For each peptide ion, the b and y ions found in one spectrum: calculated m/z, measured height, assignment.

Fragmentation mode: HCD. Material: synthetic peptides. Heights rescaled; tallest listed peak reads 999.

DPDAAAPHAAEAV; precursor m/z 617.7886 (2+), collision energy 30
pico 118.086 intens. 170 y1
pico 189.123 intens. 200 y2
pico 213.087 intens. 450 b2
pico 318.166 intens. 10 y3
pico 328.114 intens. 999 b3
pico 388.172 intens. 60 b8 2+
pico 389.203 intens. 20 y4
pico 399.151 intens. 609 b4
pico 423.691 intens. 70 b9 2+
pico 459.209 intens. 70 b10 2+
pico 460.240 intens. 20 y5
pico 470.188 intens. 430 b5
pico 523.731 intens. 250 b11 2+
pico 541.225 intens. 220 b6
pico 559.249 intens. 150 b12 2+
pico 560.275 intens. 170 y12 2+
pico 597.299 intens. 140 y6
pico 694.352 intens. 559 y7
pico 765.389 intens. 350 y8
pico 775.337 intens. 30 b8
pico 836.426 intens. 470 y9
pico 846.374 intens. 40 b9
pico 907.463 intens. 240 y10
pico 917.411 intens. 60 b10
pico 1022.490 intens. 220 y11
pico 1046.454 intens. 120 b11
pico 1117.491 intens. 70 b12

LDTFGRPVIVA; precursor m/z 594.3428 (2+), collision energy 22
pico 189.123 intens. 729 y2
pico 229.118 intens. 230 b2
pico 302.207 intens. 60 y3
pico 330.166 intens. 120 b3
pico 443.743 intens. 130 b8 2+
pico 477.234 intens. 20 b4
pico 480.287 intens. 130 y9 2+
pico 498.329 intens. 80 y5
pico 500.285 intens. 739 b9 2+
pico 549.819 intens. 999 b10 2+
pico 654.430 intens. 20 y6
pico 690.357 intens. 90 b6
pico 711.451 intens. 180 y7
pico 858.520 intens. 120 y8
pico 886.478 intens. 240 b8
pico 959.567 intens. 160 y9
pico 999.562 intens. 959 b9
pico 1074.594 intens. 50 y10
pico 1098.631 intens. 30 b10

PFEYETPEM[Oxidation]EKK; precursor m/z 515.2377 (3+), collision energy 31
pico 147.113 intens. 340 y1
pico 245.128 intens. 320 b2
pico 275.208 intens. 190 y2
pico 374.171 intens. 500 b3
pico 389.194 intens. 839 y6 2+
pico 404.250 intens. 30 y3
pico 439.718 intens. 150 y7 2+
pico 537.234 intens. 410 b4
pico 551.286 intens. 170 y4
pico 585.771 intens. 120 y9 2+
pico 650.292 intens. 130 y10 2+
pico 666.277 intens. 529 b5
pico 680.328 intens. 220 y5
pico 723.826 intens. 170 y11 2+
pico 767.325 intens. 100 b6
pico 777.381 intens. 999 y6
pico 878.429 intens. 210 y7
pico 1007.471 intens. 60 y8
pico 1170.535 intens. 40 y9

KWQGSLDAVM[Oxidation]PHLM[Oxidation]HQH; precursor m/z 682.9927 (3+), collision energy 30
pico 156.077 intens. 999 y1
pico 284.135 intens. 83 y2
pico 315.182 intens. 166 b2
pico 408.206 intens. 33 b7 2+
pico 409.690 intens. 67 y6 2+
pico 421.194 intens. 117 y3
pico 443.240 intens. 150 b3
pico 443.725 intens. 67 b8 2+
pico 458.216 intens. 233 y7 2+
pico 493.259 intens. 33 b9 2+
pico 531.734 intens. 50 y8 2+
pico 568.230 intens. 100 y4
pico 581.268 intens. 33 y9 2+
pico 587.294 intens. 33 b5
pico 616.787 intens. 117 y10 2+
pico 674.300 intens. 83 y11 2+
pico 681.314 intens. 100 y5
pico 683.832 intens. 67 b12 2+
pico 700.378 intens. 50 b6
pico 730.842 intens. 33 y12 2+
pico 740.374 intens. 50 b13 2+
pico 774.358 intens. 33 y13 2+
pico 802.869 intens. 216 y14 2+
pico 813.892 intens. 50 b14 2+
pico 815.405 intens. 150 b7
pico 818.373 intens. 83 y6
pico 866.898 intens. 67 y15 2+
pico 882.421 intens. 100 b15 2+
pico 886.442 intens. 200 b8
pico 915.425 intens. 400 y7
pico 946.451 intens. 133 b16 2+
pico 959.938 intens. 100 y16 2+
pico 985.510 intens. 150 b9
pico 1062.461 intens. 50 y8
pico 1132.546 intens. 67 b10
pico 1161.529 intens. 17 y9

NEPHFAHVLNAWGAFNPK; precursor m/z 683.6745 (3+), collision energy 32
pico 147.113 intens. 110 y1
pico 244.093 intens. 390 b2
pico 244.166 intens. 779 y2
pico 341.146 intens. 40 b3
pico 358.208 intens. 290 y3
pico 410.211 intens. 60 y7 2+
pico 417.188 intens. 699 b7 2+
pico 445.730 intens. 40 y8 2+
pico 466.722 intens. 340 b8 2+
pico 478.204 intens. 50 b4
pico 505.277 intens. 190 y4
pico 523.264 intens. 110 b9 2+
pico 576.314 intens. 90 y5
pico 580.286 intens. 260 b10 2+
pico 615.804 intens. 270 b11 2+
pico 625.273 intens. 80 b5
pico 633.336 intens. 999 y6
pico 677.357 intens. 50 y12 2+
pico 696.310 intens. 130 b6
pico 708.844 intens. 20 b12 2+
pico 712.875 intens. 20 y13 2+
pico 737.355 intens. 80 b13 2+
pico 772.873 intens. 30 b14 2+
pico 786.410 intens. 70 y14 2+
pico 819.415 intens. 569 y7
pico 833.369 intens. 380 b7
pico 854.939 intens. 80 y15 2+
pico 890.452 intens. 310 y8
pico 903.465 intens. 260 y16 2+
pico 932.437 intens. 110 b8
pico 1004.495 intens. 410 y9
pico 1045.521 intens. 40 b9
pico 1117.579 intens. 240 y10
pico 1159.564 intens. 20 b10
pico 1216.647 intens. 60 y11
pico 1230.601 intens. 60 b11
pico 1353.706 intens. 40 y12
pico 1424.743 intens. 40 y13
pico 1571.812 intens. 30 y14

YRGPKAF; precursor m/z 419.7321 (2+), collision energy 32
pico 166.086 intens. 999 y1
pico 237.123 intens. 280 y2
pico 301.674 intens. 190 b5 2+
pico 320.172 intens. 170 b2
pico 337.193 intens. 769 b6 2+
pico 365.218 intens. 20 y3
pico 377.193 intens. 260 b3
pico 474.246 intens. 70 b4
pico 519.293 intens. 30 y5
pico 602.341 intens. 709 b5
pico 673.378 intens. 180 b6
pico 675.394 intens. 20 y6